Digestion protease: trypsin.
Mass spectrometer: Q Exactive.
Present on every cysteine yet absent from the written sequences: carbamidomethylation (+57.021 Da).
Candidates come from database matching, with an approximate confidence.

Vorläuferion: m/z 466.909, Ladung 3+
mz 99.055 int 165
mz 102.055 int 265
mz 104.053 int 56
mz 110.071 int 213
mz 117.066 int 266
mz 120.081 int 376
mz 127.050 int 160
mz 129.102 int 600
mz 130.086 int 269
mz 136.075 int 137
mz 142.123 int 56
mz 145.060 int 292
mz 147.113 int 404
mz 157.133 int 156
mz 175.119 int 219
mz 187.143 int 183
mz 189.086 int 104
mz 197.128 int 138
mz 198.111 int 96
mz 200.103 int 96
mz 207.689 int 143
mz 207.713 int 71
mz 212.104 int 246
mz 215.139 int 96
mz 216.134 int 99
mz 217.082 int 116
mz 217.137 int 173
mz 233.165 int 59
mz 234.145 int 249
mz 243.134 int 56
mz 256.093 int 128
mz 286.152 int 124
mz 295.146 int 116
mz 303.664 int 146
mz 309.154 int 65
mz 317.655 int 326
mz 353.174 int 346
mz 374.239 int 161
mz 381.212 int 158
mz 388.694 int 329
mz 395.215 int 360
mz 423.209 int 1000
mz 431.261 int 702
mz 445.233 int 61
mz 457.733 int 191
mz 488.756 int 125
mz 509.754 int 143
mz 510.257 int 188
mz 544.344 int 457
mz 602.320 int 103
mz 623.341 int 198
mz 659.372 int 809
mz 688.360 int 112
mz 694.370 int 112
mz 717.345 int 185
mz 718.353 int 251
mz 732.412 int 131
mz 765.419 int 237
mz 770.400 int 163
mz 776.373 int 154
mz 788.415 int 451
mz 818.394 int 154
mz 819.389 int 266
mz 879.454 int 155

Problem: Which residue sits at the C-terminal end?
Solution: Lysine, symbol K.

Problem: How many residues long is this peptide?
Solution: Residues: 12.

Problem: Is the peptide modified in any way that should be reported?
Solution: No modifications to list.

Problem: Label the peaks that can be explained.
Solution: 102.055 immonium E, 110.071 immonium H, 120.081 immonium F, 129.102 y1-H2O, 130.086 y1-NH3, 147.113 y1, 212.104 internal-PN, 215.139 internal-IE-CO, 216.134 y2-H2O, 234.145 y2, 243.134 internal-IE, 286.152 b2, 303.664 y5-NH3²⁺, 317.655 b5²⁺, 353.174 b6²⁺, 381.212 y3, 388.694 b7²⁺, 395.215 a3, 423.209 b3, 445.233 b8²⁺, 488.756 y9²⁺, 509.754 b9²⁺, 510.257 y4, 623.341 y5, 694.370 y6, 765.419 y7, 776.373 b7, 879.454 y8

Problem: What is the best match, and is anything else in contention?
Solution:
#1 REHPNAAIEFSK [99%]

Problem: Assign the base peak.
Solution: It is b3 at m/z 423.209: the first 3 residues (REH), charge 1+.